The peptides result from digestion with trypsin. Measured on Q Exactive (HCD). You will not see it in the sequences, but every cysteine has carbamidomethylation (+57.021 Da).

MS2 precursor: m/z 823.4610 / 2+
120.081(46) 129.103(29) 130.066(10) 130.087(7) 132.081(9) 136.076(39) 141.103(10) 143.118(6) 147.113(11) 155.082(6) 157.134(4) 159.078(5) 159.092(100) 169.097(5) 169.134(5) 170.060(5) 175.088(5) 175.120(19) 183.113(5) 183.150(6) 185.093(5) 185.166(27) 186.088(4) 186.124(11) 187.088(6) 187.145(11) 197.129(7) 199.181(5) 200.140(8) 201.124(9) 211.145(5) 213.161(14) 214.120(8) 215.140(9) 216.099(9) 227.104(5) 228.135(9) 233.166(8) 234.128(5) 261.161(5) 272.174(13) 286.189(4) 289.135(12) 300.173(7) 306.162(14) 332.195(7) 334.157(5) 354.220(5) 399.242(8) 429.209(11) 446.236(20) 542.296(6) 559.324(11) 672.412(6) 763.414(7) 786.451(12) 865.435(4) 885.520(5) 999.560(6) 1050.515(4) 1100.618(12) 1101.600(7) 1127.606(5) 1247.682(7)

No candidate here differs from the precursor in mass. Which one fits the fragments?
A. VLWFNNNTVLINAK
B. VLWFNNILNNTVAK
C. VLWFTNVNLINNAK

(C)
b and y ions matched: 6 for A, 5 for B and 12 for C.

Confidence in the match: almost certain
Identified fragments:
| m/z | ion |
|---|---|
| 147.113 | y1 |
| 332.195 | y3 |
| 446.236 | y4 |
| 559.324 | y5 |
| 672.412 | y6 |
| 786.451 | y7 |
| 885.520 | y8 |
| 999.560 | y9 |
| 1100.618 | y10 |
| 1247.682 | y11 |
| 213.161 | b2 |
| 399.242 | b3 |
| 129.103 | y1-H2O |
| 130.087 | y1-NH3 |
| 200.140 | y2-H2O |
| 201.124 | y2-NH3 |
| 429.209 | y4-NH3 |
| 542.296 | y5-NH3 |
| 185.166 | a2 |
| 186.088 | int. NA |
| 186.124 | int. NV-CO |
| 214.120 | int. NV |
| 216.099 | int. TN |
| 228.135 | int. NL |
| 300.173 | int. LW |
| 306.162 | int. WF-CO |
| 334.157 | int. WF |
| 120.081 | imm(F) |
| 159.092 | imm(W) |